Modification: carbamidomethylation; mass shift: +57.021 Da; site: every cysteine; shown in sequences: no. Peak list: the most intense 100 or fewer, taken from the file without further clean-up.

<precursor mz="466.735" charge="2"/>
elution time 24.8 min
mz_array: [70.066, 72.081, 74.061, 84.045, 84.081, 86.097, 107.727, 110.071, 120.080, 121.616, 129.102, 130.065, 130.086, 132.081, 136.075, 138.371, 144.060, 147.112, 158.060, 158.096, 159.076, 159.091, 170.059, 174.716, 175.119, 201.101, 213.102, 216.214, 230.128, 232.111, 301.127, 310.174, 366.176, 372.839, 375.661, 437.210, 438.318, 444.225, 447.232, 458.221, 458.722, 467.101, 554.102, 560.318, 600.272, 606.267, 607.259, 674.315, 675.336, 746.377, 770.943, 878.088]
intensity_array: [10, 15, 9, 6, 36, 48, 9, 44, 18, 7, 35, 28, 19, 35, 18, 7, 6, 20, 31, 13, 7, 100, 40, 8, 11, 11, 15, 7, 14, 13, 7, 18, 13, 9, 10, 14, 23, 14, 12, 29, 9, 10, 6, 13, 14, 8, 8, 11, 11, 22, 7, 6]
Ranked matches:
1) WADLHYK (confident)
Molecular formula: C45H61N11O11; Bond coverage: 6 of 6; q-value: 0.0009; Taxon: Aspergillus brasiliensis; Measured neutral mass: 931.455 Da
Fragment annotation:
ion	m/z
imm(K-NH3)	84.081
imm(L/I)	86.097
imm(H)	110.071
y1-H2O	129.102
y1-NH3	130.086
imm(Y)	136.075
y1	147.112
imm(W)	159.091
a2	230.128
internal-HY	301.127
y2	310.174
internal-DLH	366.176
internal-ADLH	437.210
y3	447.232
prec-NH3++	458.221
prec-NH3++ iso1	458.722
y4	560.318
y5	675.336
y6	746.377

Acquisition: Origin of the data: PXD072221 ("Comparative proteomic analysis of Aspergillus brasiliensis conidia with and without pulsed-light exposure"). The sample was obtained from Aspergillus brasiliensis CBS 101740. The proteins were cleaved with trypsin. Analysis was carried out on Q Exactive HF.